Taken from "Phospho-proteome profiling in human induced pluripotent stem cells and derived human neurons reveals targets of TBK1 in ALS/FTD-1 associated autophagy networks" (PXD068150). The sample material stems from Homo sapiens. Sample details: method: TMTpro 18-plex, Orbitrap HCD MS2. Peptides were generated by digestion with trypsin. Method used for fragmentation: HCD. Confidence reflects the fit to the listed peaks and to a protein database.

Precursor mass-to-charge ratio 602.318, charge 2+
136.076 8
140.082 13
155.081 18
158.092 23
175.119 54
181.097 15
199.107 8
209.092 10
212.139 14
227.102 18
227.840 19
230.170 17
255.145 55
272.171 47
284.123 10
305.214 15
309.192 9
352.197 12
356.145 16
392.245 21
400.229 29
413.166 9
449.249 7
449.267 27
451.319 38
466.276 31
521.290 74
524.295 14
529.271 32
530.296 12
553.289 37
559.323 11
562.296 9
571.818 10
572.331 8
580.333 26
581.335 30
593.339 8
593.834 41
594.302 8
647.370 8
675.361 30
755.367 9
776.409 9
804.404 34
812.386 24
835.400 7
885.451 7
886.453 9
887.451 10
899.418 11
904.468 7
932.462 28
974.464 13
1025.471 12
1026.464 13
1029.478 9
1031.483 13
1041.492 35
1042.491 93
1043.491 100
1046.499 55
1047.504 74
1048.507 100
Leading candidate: (tmtpro)-SGPEEQPR (0.99)
Molecular formula: C44[13C]7H83N13[15N]2O18
Calculated monoisotopic mass: 1202.6216 Da
Explained intensity: 31%
Bond coverage: 6 of 7
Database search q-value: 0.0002
From protein: Distal membrane-arm assembly complex protein 2 (DMAC2, Q9NW81)
Protein positions: 242-249
Organism: Homo sapiens
Order not fixed by the main ion series: P3-E4
Assignments: 175.119 is y1 +R, 272.171 is y2 +P, 400.229 is y3 +Q, 529.271 is y4 +E, 755.367 is y6 +PE, 812.386 is y7 +G, 392.245 is b1 +(tmtpro)-S, 449.267 is b2 +G, 675.361 is b4 +PE, 804.404 is b5 +E, 932.462 is b6 +Q, 158.092 is y1-NH3, 255.145 is y2-NH3, 647.370 is a4, 776.409 is a5, 904.468 is a6, 284.123 is int. GPE, 356.145 is int. PEE, 413.166 is int. GPEE, 305.214 is tag ion